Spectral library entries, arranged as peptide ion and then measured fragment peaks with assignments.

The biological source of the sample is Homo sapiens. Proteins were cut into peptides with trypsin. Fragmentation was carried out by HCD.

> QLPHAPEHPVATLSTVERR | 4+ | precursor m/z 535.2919
110.071 67 H immonium
129.102 100
147.113 35
169.133 23 internal PV-CO
175.119 32 y1
197.128 32 internal PV
201.123 12 internal LS
209.103 14 internal HA
214.155 35 a2
215.139 13 internal TL
227.102 12 internal PE
235.119 50 internal PH
302.146 9
306.156 10 internal PHA
307.143 13
330.640 10
353.151 10
410.239 20 y11+++
449.772 20
451.205 14
475.006 18 y17++++
475.256 13 y17++++ isotope
479.200 19
516.794 39 y9++
531.037 15 p-NH3++++
531.289 19 y14+++
566.329 22 y10++
576.335 17
600.655 13 y16+++
614.854 71 y11++
633.006 11 y17+++
643.413 11
683.384 14 y12++
705.294 18
730.447 29
776.451 10
796.430 62 y14++
801.485 15
831.950 33 y15++
898.542 16
Estimated confidence: confident

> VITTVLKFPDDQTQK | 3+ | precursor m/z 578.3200
110.071 13
120.081 16 F immonium
129.102 63 y1-H2O
175.119 21
185.092 15 internal TT-H2O
185.165 100 a2
203.102 14 internal TT
213.160 32 b2
242.186 17 internal LK
255.145 24
272.172 15
284.160 27 internal TTV-H2O
302.171 18 internal TTV
329.157 34
397.244 6 b4-H2O
415.256 8 b4
416.196 5 y7++
442.240 7
553.777 8 y9++
569.822 56
610.318 5 y10++
619.305 10 y5
638.332 6
686.362 11
690.418 10
710.375 6 y12++
714.428 16
760.899 19 y13++
785.429 17
827.513 35
831.383 59 y7
856.506 12
884.498 21
905.527 5
925.482 6
978.452 48 y8
999.563 13
1096.613 6
1106.549 18 y9
1219.631 10 y10
Estimated confidence: confident

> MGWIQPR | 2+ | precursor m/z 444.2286
110.071 46
120.080 97
129.101 100
173.127 78
175.118 78 y1
199.179 63
201.122 29
217.135 13
227.174 14
234.143 25
260.195 13
272.171 17 y2
310.156 12
343.711 20
361.242 14
375.233 10
383.190 9
400.228 14 y3
488.317 25
513.311 29 y4
549.312 8
554.309 6
561.274 8
589.362 37
643.303 7
660.391 36
686.415 36
687.418 40
699.389 12 y5
708.340 10
720.400 12
756.409 45 y6
773.471 11
881.503 3
882.412 2
902.404 1
903.475 1
Estimated confidence: confident